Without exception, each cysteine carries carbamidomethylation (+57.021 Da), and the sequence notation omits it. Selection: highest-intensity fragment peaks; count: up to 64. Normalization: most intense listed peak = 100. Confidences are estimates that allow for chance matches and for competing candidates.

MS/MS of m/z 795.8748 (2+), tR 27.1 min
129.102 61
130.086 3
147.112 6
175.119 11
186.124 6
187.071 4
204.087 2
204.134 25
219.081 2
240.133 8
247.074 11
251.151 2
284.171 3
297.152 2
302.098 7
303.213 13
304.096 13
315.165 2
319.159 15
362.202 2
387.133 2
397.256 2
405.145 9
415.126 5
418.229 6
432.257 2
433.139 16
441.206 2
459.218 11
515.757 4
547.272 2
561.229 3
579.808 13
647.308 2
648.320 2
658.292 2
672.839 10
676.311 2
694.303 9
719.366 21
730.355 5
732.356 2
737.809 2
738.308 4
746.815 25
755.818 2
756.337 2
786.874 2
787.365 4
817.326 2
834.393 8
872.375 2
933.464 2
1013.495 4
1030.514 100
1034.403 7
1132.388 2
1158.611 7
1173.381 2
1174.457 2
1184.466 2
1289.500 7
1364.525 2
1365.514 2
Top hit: MDGEKPVDASEEKR, 99%
Mods: none
Chemical formula: C64H107N19O26S
Monoisotopic mass: 1589.7355 Da
Bond coverage: 11 of 13
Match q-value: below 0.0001
Source protein: Threonine--tRNA ligase 1, cytoplasmic (Tars1, Q9D0R2)
Position in protein: 13-26
Order taken from the database: A9-E11
Ions assigned: 175.119 y1, 187.071 GE internal, 219.081 a2, 247.074 b2, 297.152 GEK-H2O internal, 302.098 DGE internal, 303.213 y2, 304.096 b3, 315.165 GEK internal, 405.145 a4, 415.126 b4-H2O, 432.257 y3, 433.139 b4, 515.757 y9 2+, 561.229 b5, 579.808 y10 2+, 658.292 b6, 672.839 y12 2+, 719.366 y6, 730.355 y13 2+, 786.874 p-H2O 2+, 787.365 p-NH3 2+, 834.393 y7, 872.375 b8, 933.464 y8, 1013.495 y9-NH3, 1030.514 y9, 1158.611 y10

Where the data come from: Sample source (organism): Mus musculus. Experimental condition: strain: Pkd1 flox/flox; Pax8rtTA; TetOCre; material: primary kidney cell culture; extract: anti-Anks3 immunoprecipitate, 75 kDa gel band. The protein sample was treated with trypsin for digestion. The instrument used was Q Exactive Plus.